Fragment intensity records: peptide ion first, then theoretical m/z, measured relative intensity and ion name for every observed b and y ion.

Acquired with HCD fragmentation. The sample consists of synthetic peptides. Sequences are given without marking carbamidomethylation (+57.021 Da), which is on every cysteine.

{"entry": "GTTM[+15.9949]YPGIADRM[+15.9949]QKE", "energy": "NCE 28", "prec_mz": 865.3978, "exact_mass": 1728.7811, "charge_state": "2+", "mass": [260.124,276.155,407.159,570.223,580.790,662.322,667.276,707.350,735.839,786.363,791.871,822.377,837.381,893.415,908.418,1006.499,1023.445,1063.520,1160.573,1323.636,1454.640], "I": [23,91,159,227,273,159,23,159,114,159,91,68,91,205,23,23,23,91,1000,114,23], "label": ["b3","y2","b4","b5","y10²⁺","y11²⁺","b6","y5","y12²⁺","y13²⁺","b14²⁺","y6","b8","y7","b9","y8","b10","y9","y10","y11","b13"]}

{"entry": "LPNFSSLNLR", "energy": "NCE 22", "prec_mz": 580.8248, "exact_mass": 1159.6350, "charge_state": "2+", "mass": [175.119,211.144,288.203,325.187,402.246,472.255,475.756,524.283,559.287,602.362,689.394,836.462,950.505,1047.558], "I": [40,50,20,50,20,80,50,1000,70,90,240,100,220,30], "label": ["y1","b2","y2","b3","y3","b4","y8²⁺","y9²⁺","b5","y5","y6","y7","y8","y9"]}

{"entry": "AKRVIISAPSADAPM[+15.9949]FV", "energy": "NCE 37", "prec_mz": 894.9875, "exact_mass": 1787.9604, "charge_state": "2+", "mass": [200.139,265.155,356.240,412.190,420.277,455.309,468.803,509.243,512.319,547.838,568.393,580.280,605.351,640.870,681.477,768.509,839.546,936.599,950.429,1023.631,1094.668,1209.695,1280.732], "I": [10,100,60,80,20,40,30,340,10,20,70,20,80,40,90,60,200,20,10,30,40,1000,240], "label": ["b2","y2","b3","y3","b8²⁺","b4","b9²⁺","y4","b10²⁺","b11²⁺","b5","y5","b12²⁺","b13²⁺","b6","b7","b8","b9","y9","b10","b11","b12","b13"]}

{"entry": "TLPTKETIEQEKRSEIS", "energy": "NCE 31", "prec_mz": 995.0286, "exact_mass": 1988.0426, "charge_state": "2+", "mass": [215.139,591.310,670.377,719.405,771.425,777.928,788.912,821.444,839.436,885.965,887.963,942.507,944.505,976.506,1105.548,1218.632,1270.652,1319.680,1448.723,1576.818,1677.865,1774.918], "I": [50,50,70,60,20,20,70,30,40,70,1000,100,30,60,80,40,10,100,110,20,20,30], "label": ["b2","y5","b6","y6","b7","b13²⁺","y13²⁺","b14²⁺","y14²⁺","b15²⁺","y15²⁺","b16²⁺","y16²⁺","y8","y9","y10","b11","y11","y12","y13","y14","y15"]}